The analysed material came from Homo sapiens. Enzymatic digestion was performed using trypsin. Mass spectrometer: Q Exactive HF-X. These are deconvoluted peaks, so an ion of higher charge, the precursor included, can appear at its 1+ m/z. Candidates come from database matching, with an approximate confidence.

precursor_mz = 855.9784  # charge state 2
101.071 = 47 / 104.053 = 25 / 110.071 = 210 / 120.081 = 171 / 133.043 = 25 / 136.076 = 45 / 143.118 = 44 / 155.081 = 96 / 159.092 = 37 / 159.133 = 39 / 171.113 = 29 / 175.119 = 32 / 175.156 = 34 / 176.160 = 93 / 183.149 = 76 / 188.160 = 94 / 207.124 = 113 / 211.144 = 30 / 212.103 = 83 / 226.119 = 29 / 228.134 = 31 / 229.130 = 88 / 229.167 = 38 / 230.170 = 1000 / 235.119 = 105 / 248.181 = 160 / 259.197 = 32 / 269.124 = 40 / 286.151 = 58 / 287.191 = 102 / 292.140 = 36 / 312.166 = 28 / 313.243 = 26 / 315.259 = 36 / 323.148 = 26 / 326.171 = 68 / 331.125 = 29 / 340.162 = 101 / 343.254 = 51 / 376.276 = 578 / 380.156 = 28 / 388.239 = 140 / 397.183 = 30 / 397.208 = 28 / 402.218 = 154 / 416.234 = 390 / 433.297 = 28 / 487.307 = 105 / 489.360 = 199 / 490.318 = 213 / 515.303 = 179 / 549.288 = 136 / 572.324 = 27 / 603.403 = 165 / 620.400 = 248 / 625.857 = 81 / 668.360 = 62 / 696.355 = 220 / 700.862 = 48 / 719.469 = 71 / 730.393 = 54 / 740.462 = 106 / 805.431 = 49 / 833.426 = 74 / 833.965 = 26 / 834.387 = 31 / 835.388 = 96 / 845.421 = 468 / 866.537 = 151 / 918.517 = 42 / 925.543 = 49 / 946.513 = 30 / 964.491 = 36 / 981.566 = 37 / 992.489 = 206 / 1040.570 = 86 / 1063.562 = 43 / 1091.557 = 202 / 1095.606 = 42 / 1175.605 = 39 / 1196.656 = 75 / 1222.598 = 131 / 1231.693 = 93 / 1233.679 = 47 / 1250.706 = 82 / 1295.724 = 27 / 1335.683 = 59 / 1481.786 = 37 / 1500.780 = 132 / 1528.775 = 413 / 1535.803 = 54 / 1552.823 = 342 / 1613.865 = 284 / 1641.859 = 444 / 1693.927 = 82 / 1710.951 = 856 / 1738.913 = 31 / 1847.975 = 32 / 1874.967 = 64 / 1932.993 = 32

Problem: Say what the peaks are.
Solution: y1 +K(tmt) = 376.28, y2 +L = 489.36, y3 +M = 620.40, y4 +V = 719.47, y5 +F = 866.54, y6 +D = 981.57, y7 +N = 1095.61, y8 +T = 1196.66, y9 +V = 1295.72, b1 +(tmt)-G = 287.19, b2 +E = 416.23, b3 +V = 515.30, b5 +TN = 730.39, b6 +D = 845.42, b7 +F = 992.49, b8 +V = 1091.56, b9 +M = 1222.60, b10 +L = 1335.68, a1 = 259.20, a2 = 388.24, a3 = 487.31, a7 = 964.49, a8 = 1063.56, precursor = 1710.95, int(TND) = 331.13, immonium M = 104.05, immonium F = 120.08, intact tag = 230.17

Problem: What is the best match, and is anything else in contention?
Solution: (tmt)-GEVTNDFVMLK(tmt)
Assignment confidence: 0.99
Could also be: n/a